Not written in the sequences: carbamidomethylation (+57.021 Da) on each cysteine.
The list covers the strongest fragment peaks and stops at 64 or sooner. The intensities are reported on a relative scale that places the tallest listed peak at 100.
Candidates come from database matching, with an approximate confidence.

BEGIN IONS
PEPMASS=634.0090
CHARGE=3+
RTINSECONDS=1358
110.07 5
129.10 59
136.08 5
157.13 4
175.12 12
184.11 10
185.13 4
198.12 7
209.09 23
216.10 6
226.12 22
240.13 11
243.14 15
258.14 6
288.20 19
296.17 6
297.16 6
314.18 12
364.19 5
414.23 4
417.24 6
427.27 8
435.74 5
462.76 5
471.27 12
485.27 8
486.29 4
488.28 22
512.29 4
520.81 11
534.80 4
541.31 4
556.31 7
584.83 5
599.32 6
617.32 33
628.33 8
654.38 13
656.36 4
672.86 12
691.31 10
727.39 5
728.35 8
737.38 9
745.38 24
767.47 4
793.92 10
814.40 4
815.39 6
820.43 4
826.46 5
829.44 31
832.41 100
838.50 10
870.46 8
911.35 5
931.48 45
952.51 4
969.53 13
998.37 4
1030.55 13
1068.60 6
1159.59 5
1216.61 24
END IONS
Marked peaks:
| m/z | ion |
|---|---|
| 832.41 | y7 |
| 931.48 | y8 |
| 617.32 | y5 |
| 829.44 | y15^2 |
| 1216.61 | y11 |
| 745.38 | y6 |
| 226.12 | b2-17 |
| 488.28 | y4 |
| 288.20 | y2 |
| 243.14 | b2 |
| 1030.55 | y9 |
| 969.53 | b9 |
| 314.18 | b3 |
| 672.86 | y12^2 |
| 175.12 | y1 |
| 240.13 | EK-18 internal |
| 793.92 | y14^2 |
| 737.38 | y13^2 |
| 427.27 | b4 |
| 728.35 | y6-17 |
| 628.33 | p-17^3 |
| 870.46 | b8 |
| 485.27 | b9^2 |
| 556.31 | b5 |
| 258.14 | EK internal |
| 216.10 | SQ internal |
| 599.32 | y5-18 |
| 1068.60 | b10 |
| 815.39 | y7-17 |
| 417.24 | y3 |
| 297.16 | b3-17 |
| 296.17 | b3-18 |
| 435.74 | b8^2 |
| 1159.59 | y10 |
| 364.19 | y6-18^2 |
| 157.13 | AI-28 internal |
| 185.13 | AI internal |
| 820.43 | y15-18^2 |
| 952.51 | b9-17 |
| 814.40 | y7-18 |
| 534.80 | b10^2 |
Potential peptides:
* NKAIEKGEVVSQEAELR - 99%
Elemental formula: C80H138N24O29; Theoretical neutral mass: 1899.0062 Da; Precursor mass error: -0.5 ppm; Bond coverage: 15 of 16; From protein: Filamin-A-interacting protein 1 (FILIP1, Q7Z7B0); Organism: Homo sapiens

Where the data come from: Organism(s): Homo sapiens. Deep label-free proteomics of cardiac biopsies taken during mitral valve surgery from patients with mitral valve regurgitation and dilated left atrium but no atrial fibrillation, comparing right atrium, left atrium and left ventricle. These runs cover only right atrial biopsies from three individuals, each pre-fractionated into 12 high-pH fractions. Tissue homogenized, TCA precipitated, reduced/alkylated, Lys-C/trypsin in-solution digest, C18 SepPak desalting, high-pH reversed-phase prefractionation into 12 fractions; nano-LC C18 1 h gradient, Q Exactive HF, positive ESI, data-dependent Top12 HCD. The enzyme used for digestion was trypsin. Fragmentation was carried out by HCD.